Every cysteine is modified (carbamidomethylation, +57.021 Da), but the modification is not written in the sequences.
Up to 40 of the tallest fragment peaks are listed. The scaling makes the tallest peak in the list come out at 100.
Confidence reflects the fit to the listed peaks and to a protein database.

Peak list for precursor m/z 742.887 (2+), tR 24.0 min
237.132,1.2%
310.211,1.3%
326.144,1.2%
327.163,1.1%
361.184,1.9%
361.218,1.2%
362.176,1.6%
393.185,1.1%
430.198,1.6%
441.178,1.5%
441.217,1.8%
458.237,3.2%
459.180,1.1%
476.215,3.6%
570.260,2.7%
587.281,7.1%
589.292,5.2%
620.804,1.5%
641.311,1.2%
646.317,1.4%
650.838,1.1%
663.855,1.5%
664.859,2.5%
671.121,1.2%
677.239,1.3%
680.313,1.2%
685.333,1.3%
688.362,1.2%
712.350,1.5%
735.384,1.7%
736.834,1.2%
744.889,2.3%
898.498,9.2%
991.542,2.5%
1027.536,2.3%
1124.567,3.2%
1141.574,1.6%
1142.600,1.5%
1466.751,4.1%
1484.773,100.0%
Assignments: {"y3 +GER": 361.18, "y4 +N[Deamidated]": 476.22, "y5 +L": 589.29, "y6 +V": 688.36, "y8 +PL": 898.50, "y9 +E": 1027.54, "y10 +N": 1141.57, "y12 2+ +GK": 663.86, "b5": 458.24, "b6 +E": 587.28, "y4-NH3": 459.18, "y10-NH3": 1124.57, "b4-NH3": 327.16, "b5-NH3": 441.22, "b6-NH3": 570.26, "b10-H2O": 991.54, "prec": 1484.77, "internal PLV": 310.21}
Matches:
- TGGKNEPLVLN[Deamidated]GER | 98%
Modifications: deamidation on N11 | Elemental formula: C62H105N19O23 | Calculated mass: 1483.7631 Da | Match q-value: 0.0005 | Source protein: Aminopeptidase N (pepN, P37893) | Species: Caulobacter vibrioides | Precursor neutral mass: 1483.759 Da | Order not shown by the fragments: T1-G2, G3-K4, P7-L8, G12-R14

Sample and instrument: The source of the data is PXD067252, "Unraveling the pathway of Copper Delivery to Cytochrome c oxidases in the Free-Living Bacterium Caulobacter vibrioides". Sampled organism(s): Caulobacter vibrioides NA1000. Recorded for this sample: strain: NA1000; material: whole cells. Digestion of the proteins employed trypsin. The experiment used timsTOF Pro as its mass spectrometer.